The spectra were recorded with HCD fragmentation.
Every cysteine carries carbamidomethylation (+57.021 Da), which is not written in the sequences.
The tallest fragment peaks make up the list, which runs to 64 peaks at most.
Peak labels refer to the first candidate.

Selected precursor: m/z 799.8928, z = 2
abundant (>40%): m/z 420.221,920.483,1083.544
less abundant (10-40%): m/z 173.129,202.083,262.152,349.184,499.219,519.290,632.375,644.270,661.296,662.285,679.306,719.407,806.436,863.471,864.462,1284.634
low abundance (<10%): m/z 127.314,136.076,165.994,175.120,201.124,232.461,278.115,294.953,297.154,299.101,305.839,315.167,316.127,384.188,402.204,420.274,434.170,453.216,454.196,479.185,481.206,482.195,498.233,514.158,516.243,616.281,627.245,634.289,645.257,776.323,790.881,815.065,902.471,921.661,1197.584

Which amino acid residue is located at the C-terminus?
Residue: arginine (R).

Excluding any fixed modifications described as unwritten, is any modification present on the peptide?
No, none.

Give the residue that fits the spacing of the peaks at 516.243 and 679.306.
A residue mass of 163.063, that of tyrosine (Y), matches the observed gap of 163.063.

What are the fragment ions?
920.48 -> y10, 420.22 -> y4, 1083.54 -> y11, 349.18 -> y3, 519.29 -> y5, 719.41 -> y7, 173.13 -> a2, 679.31 -> b6, 662.29 -> b6-NH3, 202.08 -> int. NS, 499.22 -> b5-NH3, 262.15 -> y2, 806.44 -> y8, 661.30 -> b6-H2O, 632.38 -> y6, 1197.58 -> y12, 315.17 -> b3, 201.12 -> b2, 175.12 -> y1, 498.23 -> b5-H2O, 516.24 -> b5, 316.13 -> int. NSN, 384.19 -> b4-H2O, 902.47 -> y10-H2O, 402.20 -> b4, 776.32 -> b8-NH3, 297.15 -> b3-H2O, 136.08 -> imm Y, 278.12 -> int. NY

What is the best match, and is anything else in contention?
SLNSNYGGSSLVASSR [0.99]

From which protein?
Transcription factor 12 (TCF12, Q99081), residues 446 to 461.

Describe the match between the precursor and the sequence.
Referenced to the computed m/z of 799.8921, the error is +0.9 ppm.